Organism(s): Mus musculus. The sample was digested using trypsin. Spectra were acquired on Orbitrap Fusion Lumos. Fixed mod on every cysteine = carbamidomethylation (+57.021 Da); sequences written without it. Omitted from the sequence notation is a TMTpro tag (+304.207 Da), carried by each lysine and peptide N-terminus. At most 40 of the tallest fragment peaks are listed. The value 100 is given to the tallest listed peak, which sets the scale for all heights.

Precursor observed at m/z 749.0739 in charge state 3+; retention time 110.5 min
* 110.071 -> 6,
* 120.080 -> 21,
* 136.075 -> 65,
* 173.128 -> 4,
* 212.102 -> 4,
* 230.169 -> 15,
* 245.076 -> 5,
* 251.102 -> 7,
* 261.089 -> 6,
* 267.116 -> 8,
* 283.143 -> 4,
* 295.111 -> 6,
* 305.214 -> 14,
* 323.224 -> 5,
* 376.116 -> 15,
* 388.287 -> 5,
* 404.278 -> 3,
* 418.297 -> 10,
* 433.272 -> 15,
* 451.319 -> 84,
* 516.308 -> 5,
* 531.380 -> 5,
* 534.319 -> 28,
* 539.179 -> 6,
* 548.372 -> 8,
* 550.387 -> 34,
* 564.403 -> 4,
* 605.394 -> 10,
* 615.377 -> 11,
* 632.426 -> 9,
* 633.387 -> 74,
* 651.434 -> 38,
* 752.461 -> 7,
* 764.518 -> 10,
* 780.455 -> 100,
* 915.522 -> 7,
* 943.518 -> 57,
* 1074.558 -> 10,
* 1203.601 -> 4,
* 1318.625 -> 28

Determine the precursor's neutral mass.
A neutral mass of 2244.200 Da follows from (m/z − 1.00728) × 3.

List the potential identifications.
QTVFYMEDYLTVK (prob. 99%)

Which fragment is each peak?
451.319 = y1 | 550.387 = y2 | 651.434 = y3 | 764.518 = y4 | 433.272 = b1 | 534.319 = b2 | 633.387 = b3 | 780.455 = b4 | 943.518 = b5 | 1074.558 = b6 | 1203.601 = b7 | 1318.625 = b8 | 516.308 = b2-H2O | 615.377 = b3-H2O | 605.394 = a3 | 752.461 = a4 | 915.522 = a5 | 245.076 = int(ED) | 261.089 = int(ME) | 267.116 = int(YM-CO) | 295.111 = int(YM) | 376.116 = int(MED) | 539.179 = int(YMED) | 120.080 = immonium F | 136.075 = immonium Y | 305.214 = intact tag

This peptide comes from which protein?
Protein arginine N-methyltransferase 1 (Prmt1, Q9JIF0), residues 314 to 326.

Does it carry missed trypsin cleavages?
None present.